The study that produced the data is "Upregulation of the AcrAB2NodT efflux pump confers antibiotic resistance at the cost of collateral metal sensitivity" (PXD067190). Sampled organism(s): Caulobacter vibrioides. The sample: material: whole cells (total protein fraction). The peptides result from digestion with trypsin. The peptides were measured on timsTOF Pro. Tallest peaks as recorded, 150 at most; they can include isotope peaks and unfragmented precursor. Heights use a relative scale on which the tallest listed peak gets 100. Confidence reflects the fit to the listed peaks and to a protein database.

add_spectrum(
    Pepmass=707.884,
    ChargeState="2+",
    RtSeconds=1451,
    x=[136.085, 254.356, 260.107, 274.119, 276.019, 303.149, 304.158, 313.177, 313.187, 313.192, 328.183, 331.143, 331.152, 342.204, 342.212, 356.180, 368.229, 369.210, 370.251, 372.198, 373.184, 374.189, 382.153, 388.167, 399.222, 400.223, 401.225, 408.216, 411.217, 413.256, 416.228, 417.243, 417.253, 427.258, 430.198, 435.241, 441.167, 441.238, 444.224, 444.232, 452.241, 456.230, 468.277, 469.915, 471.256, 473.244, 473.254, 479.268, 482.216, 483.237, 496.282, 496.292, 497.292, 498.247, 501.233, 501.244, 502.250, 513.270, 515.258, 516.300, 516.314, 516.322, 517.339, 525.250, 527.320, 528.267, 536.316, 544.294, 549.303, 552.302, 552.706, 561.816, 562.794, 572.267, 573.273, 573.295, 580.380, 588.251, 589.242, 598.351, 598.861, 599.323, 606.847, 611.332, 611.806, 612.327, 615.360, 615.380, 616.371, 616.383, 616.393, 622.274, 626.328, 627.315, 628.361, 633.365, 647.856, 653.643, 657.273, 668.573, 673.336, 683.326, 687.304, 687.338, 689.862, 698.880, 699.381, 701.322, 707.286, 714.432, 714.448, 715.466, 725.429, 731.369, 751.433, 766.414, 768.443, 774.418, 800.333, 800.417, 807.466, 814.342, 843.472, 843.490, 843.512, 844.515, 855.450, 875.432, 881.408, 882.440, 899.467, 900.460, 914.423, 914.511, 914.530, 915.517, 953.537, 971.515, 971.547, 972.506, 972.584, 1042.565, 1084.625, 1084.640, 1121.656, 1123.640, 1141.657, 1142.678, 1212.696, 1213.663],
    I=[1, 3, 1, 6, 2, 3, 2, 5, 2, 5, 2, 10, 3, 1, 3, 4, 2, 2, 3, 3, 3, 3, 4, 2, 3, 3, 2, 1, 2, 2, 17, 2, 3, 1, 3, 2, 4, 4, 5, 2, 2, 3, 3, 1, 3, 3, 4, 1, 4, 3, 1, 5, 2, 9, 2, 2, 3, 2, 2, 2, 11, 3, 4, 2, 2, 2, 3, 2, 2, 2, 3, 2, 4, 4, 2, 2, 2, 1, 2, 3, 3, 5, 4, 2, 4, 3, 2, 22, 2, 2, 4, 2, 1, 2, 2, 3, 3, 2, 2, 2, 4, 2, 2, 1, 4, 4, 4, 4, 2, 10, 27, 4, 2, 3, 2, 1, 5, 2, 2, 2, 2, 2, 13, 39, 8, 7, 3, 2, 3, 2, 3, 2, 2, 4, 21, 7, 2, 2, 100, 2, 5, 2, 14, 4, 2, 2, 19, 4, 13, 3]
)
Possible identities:
  MAAGLGAEVVVLER - 99%
Modified residues: none
Elemental formula: C61H107N17O19S
Share of listed intensity explained: 51%
Backbone bonds with an ion: 11 of 13
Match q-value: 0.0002
Measured neutral mass: 1413.753 Da
Residues the ladder does not order: M1-A2, E13-R14
Fragment ions:
274.119  b3
303.149  a4
304.158  y2
313.187  internal AAGL
328.183  internal EVV
331.143  b4
399.222  internal AEVV
400.223  y3-NH3
401.225  y3-NH3 isotope
416.228  a5
417.243  y3
444.224  b5
473.254  a6
483.237  b6-H2O
501.244  b6
516.314  y4
598.351  y5-NH3
606.847  y12 2+
615.380  y5
616.383  y5 isotope
633.365  y13-H2O 2+
683.326  b8-H2O
698.880  parent-H2O 2+
699.381  parent-NH3 2+
701.322  b8
714.448  y6
843.490  y7
899.467  b10
914.530  y8
953.537  y9-H2O
971.547  y9
1084.640  y10
1123.640  y11-H2O
1141.657  y11
1212.696  y12